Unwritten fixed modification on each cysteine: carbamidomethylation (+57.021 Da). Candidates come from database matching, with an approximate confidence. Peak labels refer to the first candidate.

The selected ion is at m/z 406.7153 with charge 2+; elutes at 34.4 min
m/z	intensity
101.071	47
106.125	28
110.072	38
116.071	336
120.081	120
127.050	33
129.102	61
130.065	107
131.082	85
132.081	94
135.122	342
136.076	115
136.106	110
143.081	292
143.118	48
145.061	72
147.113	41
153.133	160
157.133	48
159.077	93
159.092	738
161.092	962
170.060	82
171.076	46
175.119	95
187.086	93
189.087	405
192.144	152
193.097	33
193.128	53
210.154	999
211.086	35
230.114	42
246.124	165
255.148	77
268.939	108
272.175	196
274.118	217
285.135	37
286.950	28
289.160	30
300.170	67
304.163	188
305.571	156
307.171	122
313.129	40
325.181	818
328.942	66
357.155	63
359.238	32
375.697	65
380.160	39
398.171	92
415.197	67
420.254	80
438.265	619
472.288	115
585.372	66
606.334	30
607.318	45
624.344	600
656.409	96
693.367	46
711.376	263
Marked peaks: y1 +K[Label:13C(6)] = 153.13, y2 +G = 210.15, y3 +D = 325.18, y4 +L = 438.27, y5 +W = 624.34, y6 +S = 711.38, b2 +TS = 189.09, y1-H2O = 135.12, y1-NH3 = 136.11, y2-H2O = 192.14, y2-NH3 = 193.13, y3-H2O = 307.17, y4-H2O = 420.25, y5-H2O = 606.33, y5-NH3 = 607.32, y5-NH3^2+ = 304.16, y6-H2O = 693.37, b2-H2O = 171.08, b3-H2O = 357.16, a2 = 161.09, int(SW-CO) = 246.12, int(WL-CO) = 272.18, int(SW) = 274.12, int(WL) = 300.17, int(WLD) = 415.20, immonium W = 159.09
Peptide call: TSWLDGK[Label:13C(6)] (0.99)
Theoretical neutral mass: 811.4171 Da
Residues the ladder does not order: none

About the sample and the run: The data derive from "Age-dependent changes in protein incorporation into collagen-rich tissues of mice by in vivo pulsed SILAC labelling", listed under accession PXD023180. Sample from Mus musculus. Sample details: treatment: pulsed SILAC heavy lysine diet. The protein sample was treated with trypsin for digestion. Fragmentation was carried out by HCD.